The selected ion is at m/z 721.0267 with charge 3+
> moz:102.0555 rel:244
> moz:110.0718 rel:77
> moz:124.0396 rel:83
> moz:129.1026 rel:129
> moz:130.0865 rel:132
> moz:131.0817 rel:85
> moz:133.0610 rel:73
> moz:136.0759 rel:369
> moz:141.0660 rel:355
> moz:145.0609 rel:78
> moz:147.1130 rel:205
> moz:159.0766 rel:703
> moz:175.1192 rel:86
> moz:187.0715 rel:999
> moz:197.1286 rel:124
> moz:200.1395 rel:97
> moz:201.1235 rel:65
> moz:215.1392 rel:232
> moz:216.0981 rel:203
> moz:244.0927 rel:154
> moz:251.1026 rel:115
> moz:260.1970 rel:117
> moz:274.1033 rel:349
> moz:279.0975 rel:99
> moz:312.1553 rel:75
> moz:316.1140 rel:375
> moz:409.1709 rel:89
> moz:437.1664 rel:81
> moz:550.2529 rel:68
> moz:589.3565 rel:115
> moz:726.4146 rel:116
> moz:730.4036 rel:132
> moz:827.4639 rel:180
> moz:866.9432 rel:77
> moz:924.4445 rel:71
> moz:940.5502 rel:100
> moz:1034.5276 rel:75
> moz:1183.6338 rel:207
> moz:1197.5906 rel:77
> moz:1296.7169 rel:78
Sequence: GEEISADYLDQLTHSELLK
Estimated probability: 0.99
Modifications: none
Chemical formula: C94H149N23O35
Precursor mass error: -0.2 ppm
Share of listed intensity explained: 80%
Protein match: DNA-directed RNA polymerase subunit beta (rpoB, A0A177NUF9)
Location: 1000-1018
Identified fragments:
> moz:102.0555 rel:244 annotation:imm E
> moz:110.0718 rel:77 annotation:imm H
> moz:124.0396 rel:83 annotation:unassigned
> moz:129.1026 rel:129 annotation:y1-H2O
> moz:130.0865 rel:132 annotation:y1-NH3
> moz:131.0817 rel:85 annotation:unassigned
> moz:133.0610 rel:73 annotation:unassigned
> moz:136.0759 rel:369 annotation:imm Y
> moz:141.0660 rel:355 annotation:unassigned
> moz:145.0609 rel:78 annotation:unassigned
> moz:147.1130 rel:205 annotation:y1
> moz:159.0766 rel:703 annotation:a2
> moz:175.1192 rel:86 annotation:unassigned
> moz:187.0715 rel:999 annotation:b2
> moz:197.1286 rel:124 annotation:internal LT-H2O
> moz:200.1395 rel:97 annotation:unassigned
> moz:201.1235 rel:65 annotation:internal IS
> moz:215.1392 rel:232 annotation:internal LT
> moz:216.0981 rel:203 annotation:internal DQ-CO
> moz:244.0927 rel:154 annotation:internal DQ
> moz:251.1026 rel:115 annotation:internal DY-CO
> moz:260.1970 rel:117 annotation:y2
> moz:274.1033 rel:349 annotation:internal SAD
> moz:279.0975 rel:99 annotation:internal DY
> moz:312.1553 rel:75 annotation:unassigned
> moz:316.1140 rel:375 annotation:b3
> moz:409.1709 rel:89 annotation:unassigned
> moz:437.1664 rel:81 annotation:internal SADY
> moz:550.2529 rel:68 annotation:unassigned
> moz:589.3565 rel:115 annotation:y5
> moz:726.4146 rel:116 annotation:y6
> moz:730.4036 rel:132 annotation:unassigned
> moz:827.4639 rel:180 annotation:y7
> moz:866.9432 rel:77 annotation:y15²⁺
> moz:924.4445 rel:71 annotation:unassigned
> moz:940.5502 rel:100 annotation:y8
> moz:1034.5276 rel:75 annotation:unassigned
> moz:1183.6338 rel:207 annotation:y10
> moz:1197.5906 rel:77 annotation:unassigned
> moz:1296.7169 rel:78 annotation:y11

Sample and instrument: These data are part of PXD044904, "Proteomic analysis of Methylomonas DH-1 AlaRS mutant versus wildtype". Taxon: Methylomonas sp. Conditions of this sample: strain: DH-1; material: cells; medium: nitrate mineral salts medium with 20% methane. Proteins were digested with trypsin. Fragmentation was carried out by HCD, with Q Exactive Plus as the instrument.